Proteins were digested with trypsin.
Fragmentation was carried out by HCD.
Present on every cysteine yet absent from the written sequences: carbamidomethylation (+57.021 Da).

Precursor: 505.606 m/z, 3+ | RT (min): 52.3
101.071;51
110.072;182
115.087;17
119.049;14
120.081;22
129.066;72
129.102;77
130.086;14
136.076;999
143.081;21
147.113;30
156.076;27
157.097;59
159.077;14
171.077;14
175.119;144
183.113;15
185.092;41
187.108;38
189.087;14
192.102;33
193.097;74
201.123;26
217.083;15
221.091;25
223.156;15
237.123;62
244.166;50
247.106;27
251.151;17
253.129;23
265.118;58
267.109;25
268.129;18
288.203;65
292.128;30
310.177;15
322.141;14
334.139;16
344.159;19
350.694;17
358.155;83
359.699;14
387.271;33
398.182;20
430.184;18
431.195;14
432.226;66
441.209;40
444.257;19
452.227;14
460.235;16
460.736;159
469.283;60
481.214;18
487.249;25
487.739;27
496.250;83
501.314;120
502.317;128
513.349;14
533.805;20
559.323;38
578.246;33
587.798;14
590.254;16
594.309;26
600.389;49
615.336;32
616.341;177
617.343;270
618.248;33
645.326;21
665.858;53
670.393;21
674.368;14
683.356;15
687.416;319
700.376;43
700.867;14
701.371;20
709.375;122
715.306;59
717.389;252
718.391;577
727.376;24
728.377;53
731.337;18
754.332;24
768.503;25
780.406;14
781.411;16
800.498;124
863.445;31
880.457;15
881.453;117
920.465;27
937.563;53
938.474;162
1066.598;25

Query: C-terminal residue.
Lysine, written K.

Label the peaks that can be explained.
147.113,y(1)
244.166,y(2)
513.349,y(4)
600.389,y(5)
687.416,y(6)
800.498,y(7)
937.563,y(8)
469.283,y(8)^2
1066.598,y(9)
533.805,y(9)^2
615.336,y(10)^2
665.858,y(11)^2
709.375,y(12)^2
185.092,b(2)
578.246,b(5)
715.306,b(6)
358.155,b(6)^2
129.102,y(1)-H2O
130.086,y(1)-NH3
670.393,y(6)-NH3
700.376,y(12)-H2O^2
700.867,y(12)-NH3^2
268.129,b(3)-H2O
431.195,b(4)-H2O
157.097,a(2)
444.257,int(SSLR)
110.072,Imm-H
136.076,Imm-Y
701.371,y(12)-NH3^2+i

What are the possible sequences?
PSTYEHISSLRPK (prob. 99%)